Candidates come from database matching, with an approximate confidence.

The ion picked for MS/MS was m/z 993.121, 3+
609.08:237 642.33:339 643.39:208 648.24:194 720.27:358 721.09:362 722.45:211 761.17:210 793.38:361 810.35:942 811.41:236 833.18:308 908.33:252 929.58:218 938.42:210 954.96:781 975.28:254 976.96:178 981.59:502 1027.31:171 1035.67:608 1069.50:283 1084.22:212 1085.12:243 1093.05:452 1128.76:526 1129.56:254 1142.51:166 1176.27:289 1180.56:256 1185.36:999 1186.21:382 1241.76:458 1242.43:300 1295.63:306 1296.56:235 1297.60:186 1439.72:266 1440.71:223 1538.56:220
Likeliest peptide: N[+0.9840]GADHLLADAYSGHDGSPEMQPAPQNKR
Posterior probability: 85%
Could also be: none of these, 15%
Share of listed intensity explained: 68%
Observed mass: 2976.341 Da
Order taken from the database: N1-H5, A10-Y11, S12-D15, G16-S17, P18-E19, P22-A23, P24-R28
Explained peaks:
1185.36 → y22(2+)
810.35 → y7
954.96 → b19(2+)
1035.67 → y19(2+)
1128.76 → y21(2+)
1241.76 → y23(2+)
1093.05 → y20(2+)
793.38 → b8
720.27 → y13(2+)
642.33 → y5
1295.63 → y11
1069.50 → y9
1439.72 → y13
1180.56 → y10-H2O
908.33 → b9
609.08 → b6
811.41 → y7+i
1296.56 → y11+i
1440.71 → y13+i
1538.56 → b15
1084.22 → b21(2+) or y20-H2O(2+)
938.42 → y8
648.24 → y11(2+)
1142.51 → b11

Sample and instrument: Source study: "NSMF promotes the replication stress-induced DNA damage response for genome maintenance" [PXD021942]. Sample organism: Homo sapiens. Experimental condition: strain: HEK293T; material: cell lysate; extract: FLAG-M2 immunoprecipitation, in-gel digest. enzyme=trypsin. The spectra come from Orbitrap Fusion Lumos, and fragmentation was by CID. Low-resolution MS/MS; allow 0.5 m/z on fragment masses.